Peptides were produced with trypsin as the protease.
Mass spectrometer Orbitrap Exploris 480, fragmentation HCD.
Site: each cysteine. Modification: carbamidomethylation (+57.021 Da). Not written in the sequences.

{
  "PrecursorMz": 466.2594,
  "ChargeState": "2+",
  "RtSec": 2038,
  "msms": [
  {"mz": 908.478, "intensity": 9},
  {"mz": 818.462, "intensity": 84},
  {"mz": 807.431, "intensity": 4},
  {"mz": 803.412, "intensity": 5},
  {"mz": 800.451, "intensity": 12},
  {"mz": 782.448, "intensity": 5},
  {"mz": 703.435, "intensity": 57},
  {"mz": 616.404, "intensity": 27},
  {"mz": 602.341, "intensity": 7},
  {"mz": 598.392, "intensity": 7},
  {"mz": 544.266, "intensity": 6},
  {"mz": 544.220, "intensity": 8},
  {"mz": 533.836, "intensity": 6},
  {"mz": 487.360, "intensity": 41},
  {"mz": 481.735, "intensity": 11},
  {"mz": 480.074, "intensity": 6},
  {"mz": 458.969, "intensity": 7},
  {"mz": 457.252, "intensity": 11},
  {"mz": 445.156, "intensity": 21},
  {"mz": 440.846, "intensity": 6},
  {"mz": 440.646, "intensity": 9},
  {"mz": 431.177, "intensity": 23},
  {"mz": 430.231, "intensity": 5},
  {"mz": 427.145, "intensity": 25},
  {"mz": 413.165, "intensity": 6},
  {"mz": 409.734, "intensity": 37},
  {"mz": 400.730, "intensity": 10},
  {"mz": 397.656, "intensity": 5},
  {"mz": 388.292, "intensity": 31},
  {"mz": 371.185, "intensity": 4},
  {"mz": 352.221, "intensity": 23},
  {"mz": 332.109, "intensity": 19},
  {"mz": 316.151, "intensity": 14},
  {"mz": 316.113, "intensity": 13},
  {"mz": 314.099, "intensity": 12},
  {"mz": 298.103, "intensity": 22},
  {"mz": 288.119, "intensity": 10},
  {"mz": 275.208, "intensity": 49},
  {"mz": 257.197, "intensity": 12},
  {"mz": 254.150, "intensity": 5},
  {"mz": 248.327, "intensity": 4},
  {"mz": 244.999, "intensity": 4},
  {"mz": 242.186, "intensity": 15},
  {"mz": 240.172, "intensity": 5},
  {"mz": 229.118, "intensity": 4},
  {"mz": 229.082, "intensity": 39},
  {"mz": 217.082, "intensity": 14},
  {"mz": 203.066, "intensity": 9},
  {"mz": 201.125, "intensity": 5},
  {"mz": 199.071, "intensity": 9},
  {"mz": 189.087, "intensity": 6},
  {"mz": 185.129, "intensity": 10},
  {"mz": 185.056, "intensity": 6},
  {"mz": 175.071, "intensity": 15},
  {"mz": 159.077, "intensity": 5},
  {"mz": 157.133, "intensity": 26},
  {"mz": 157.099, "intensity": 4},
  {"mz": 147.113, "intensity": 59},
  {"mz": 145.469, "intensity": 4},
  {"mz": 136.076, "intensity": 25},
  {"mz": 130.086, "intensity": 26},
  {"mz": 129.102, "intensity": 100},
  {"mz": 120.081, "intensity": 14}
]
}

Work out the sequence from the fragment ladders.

Precursor m/z = 466.2594, charge = 2+, neutral mass = 930.504 Da.

y-ion ladder, read starting at the C-terminus, from H2O plus a proton (19.018):
y1 147.113: +128.095 = K
y2 275.208: +128.095 = K
y3 388.292: +113.084 = L/I
y4 487.360: +99.068 = V
y5 616.404: +129.044 = E
y6 703.435: +87.031 = S
y7 818.462: +115.027 = D
Subtract the last y ion from the whole peptide (MH+): 113.05 = A with the terminal +42.01

b series, read from the N-terminus, beginning at a proton (1.007):
b2 229.082: +228.075 = maybe M + P, or N + N; order not shown
b3 316.113: +87.031 = S
b4 445.156: +129.043 = E
b5 544.220: +99.064 = V
Step from the last b ion to MH+ less water: 369.28 = a gap, left open

[Acetyl]-ADSEVLKK, calculated mass 930.502 Da, is the peptide that was matched. Telling L from I takes more than these masses.

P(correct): 99%
Fragment assignments: 147.113 = y_1 | 275.208 = y_2 | 388.292 = y_3 | 487.360 = y_4 | 616.404 = y_5 | 703.435 = y_6 | 352.221 = y_6++ | 818.462 = y_7 | 409.734 = y_7++ | 229.082 = b_2 | 316.113 = b_3 | 445.156 = b_4 | 544.220 = b_5 | 129.102 = y_1-H2O | 130.086 = y_1-NH3 | 257.197 = y_2-H2O | 598.392 = y_5-H2O | 800.451 = y_7-H2O | 400.730 = y_7-H2O++ | 298.103 = b_3-H2O | 427.145 = b_4-H2O | 288.119 = a_3 | 457.252 = precursor-H2O++ | 175.071 = int. DS-CO | 185.056 = int. DS-H2O | 189.087 = int. SE-CO | 199.071 = int. SE-H2O | 201.125 = int. EV-CO | 203.066 = int. DS | 217.082 = int. SE | 229.118 = int. EV | 242.186 = int. LK | 314.099 = int. DSE-H2O | 316.151 = int. SEV | 332.109 = int. DSE | 431.177 = int. DSEV